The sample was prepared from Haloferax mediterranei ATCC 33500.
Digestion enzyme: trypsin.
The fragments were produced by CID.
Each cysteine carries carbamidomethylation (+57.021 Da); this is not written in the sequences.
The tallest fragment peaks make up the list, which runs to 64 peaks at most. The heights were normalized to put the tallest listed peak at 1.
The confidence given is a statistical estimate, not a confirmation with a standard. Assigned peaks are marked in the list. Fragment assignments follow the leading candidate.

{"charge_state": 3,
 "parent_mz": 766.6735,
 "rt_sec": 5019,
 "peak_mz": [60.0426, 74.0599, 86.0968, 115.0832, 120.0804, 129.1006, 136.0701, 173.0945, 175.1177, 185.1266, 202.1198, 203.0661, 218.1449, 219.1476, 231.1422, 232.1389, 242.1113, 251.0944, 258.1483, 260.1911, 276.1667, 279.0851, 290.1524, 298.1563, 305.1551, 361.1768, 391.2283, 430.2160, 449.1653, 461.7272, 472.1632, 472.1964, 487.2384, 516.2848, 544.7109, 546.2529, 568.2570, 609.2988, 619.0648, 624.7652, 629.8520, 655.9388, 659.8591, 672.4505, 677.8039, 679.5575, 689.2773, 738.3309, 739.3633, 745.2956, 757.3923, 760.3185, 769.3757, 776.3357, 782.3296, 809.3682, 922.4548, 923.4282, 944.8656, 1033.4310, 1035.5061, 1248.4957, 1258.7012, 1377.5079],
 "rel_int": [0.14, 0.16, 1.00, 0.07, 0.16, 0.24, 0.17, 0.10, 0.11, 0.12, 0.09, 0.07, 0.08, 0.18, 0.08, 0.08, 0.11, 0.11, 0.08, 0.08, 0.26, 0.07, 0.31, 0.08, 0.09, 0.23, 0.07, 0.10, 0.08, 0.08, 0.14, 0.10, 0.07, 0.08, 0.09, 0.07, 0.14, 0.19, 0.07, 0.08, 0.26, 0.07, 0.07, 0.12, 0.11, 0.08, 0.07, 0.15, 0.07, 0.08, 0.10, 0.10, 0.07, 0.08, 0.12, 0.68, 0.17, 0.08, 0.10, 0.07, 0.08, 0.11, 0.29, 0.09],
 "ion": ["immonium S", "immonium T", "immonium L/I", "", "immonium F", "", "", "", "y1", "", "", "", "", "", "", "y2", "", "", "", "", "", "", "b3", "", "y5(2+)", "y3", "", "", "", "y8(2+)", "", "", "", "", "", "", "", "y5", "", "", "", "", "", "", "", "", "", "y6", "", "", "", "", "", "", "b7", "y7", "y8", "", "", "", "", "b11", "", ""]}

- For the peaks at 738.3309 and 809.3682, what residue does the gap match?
  Gap of 71.0373 observed, consistent with residue mass 71.0371 for alanine (A).

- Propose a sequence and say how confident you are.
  {"AAFVDYDYSDTQIAETFEGR": 0.99}

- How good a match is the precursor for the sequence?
  The calculated m/z equals 766.6781; accordingly, the error equals -6.0 ppm.

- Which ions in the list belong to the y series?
  y1, y2, y3, y5, y6, y7 and y8.

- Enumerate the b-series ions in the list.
  b3, b7 and b11.

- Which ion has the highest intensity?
  The ion observed at m/z 86.0968 is immonium L/I. It represents the immonium ion of leucine or isoleucine.